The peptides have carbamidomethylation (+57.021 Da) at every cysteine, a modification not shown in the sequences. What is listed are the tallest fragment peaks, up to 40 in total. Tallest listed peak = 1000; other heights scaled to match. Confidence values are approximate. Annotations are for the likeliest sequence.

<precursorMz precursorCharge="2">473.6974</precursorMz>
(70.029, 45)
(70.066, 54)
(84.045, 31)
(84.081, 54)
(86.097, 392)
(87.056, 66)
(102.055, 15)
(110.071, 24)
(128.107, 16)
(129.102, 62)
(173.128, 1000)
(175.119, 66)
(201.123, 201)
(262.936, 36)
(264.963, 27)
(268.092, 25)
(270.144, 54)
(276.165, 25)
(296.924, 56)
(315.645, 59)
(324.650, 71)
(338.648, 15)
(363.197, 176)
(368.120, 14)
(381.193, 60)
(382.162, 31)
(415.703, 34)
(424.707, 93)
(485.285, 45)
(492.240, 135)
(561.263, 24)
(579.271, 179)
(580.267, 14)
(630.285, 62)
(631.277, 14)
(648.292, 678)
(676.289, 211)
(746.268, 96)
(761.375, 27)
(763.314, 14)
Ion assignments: 84.05 Imm-E-H2O | 86.10 Imm-L/I | 102.06 Imm-E | 173.13 a2 | 175.12 y1 | 201.12 b2 | 270.14 b3-H3PO4 | 276.17 y2 | 324.65 y6-H3PO4++ | 363.20 y3 | 368.12 b3 | 381.19 y7-H3PO4++ | 424.71 precursor-H3PO4++ | 492.24 y4 | 561.26 y5-H2O | 579.27 y5 | 580.27 y5 iso1 | 648.29 y6-H3PO4 | 746.27 y6 | 761.38 y7-H3PO4
Assignment: SLS(ph)SESTR
Probability: 99%
Modified residues: phosphorylation on S3
Mass error: -0.2 ppm
Explained intensity: 78%
Backbone bonds with an ion: 6 of 7
Neutral mass: 945.380 Da
Residues whose order the peaks leave open: S1-L2

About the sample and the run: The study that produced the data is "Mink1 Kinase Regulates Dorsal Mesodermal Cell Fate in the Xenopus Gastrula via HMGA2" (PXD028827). This one is from Xenopus tropicalis. The sample: material: whole embryo lysate, soluble fraction; genotype: mink1 crispant; treatment: Cas9 with mink1 sgRNA injection; time: stage 10. Which instrument? LTQ Orbitrap Elite.